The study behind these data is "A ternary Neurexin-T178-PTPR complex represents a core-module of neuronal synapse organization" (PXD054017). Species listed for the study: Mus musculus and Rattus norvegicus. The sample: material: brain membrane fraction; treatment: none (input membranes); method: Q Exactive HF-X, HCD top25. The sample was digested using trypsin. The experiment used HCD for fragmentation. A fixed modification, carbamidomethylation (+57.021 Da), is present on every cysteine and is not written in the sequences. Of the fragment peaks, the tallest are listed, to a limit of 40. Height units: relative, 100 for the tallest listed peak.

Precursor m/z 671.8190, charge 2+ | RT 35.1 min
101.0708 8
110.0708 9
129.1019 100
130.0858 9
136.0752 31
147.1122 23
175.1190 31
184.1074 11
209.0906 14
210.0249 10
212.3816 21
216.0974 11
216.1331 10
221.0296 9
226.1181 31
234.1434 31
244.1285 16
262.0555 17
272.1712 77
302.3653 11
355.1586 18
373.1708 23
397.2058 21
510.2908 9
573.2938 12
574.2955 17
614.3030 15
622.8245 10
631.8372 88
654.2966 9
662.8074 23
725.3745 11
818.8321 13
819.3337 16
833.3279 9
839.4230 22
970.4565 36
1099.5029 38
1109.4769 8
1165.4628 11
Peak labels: y1 at 147.1122, y2 at 234.1434, y3 at 397.2058, y4 at 510.2908, y6 at 725.3745, y7 at 839.4230, y8 at 970.4565, y9 at 1099.5029, y10^2+ at 614.3030, b2 at 244.1285, b3 at 373.1708, b7 at 833.3279, b9 at 1109.4769, y1-H2O at 129.1019, y1-NH3 at 130.0858, b2-H2O at 226.1181, b3-H2O at 355.1586, a2 at 216.1331, parent-H2O^2+ at 662.8074, internal SQ at 216.0974, imm Q at 101.0708, imm Y at 136.0752
What it could be: {"DKEMNSQLYSK": "99%"}
Formula: C56H91N15O21S; Calculated mass: 1341.6235 Da; Intensity explained: 57%; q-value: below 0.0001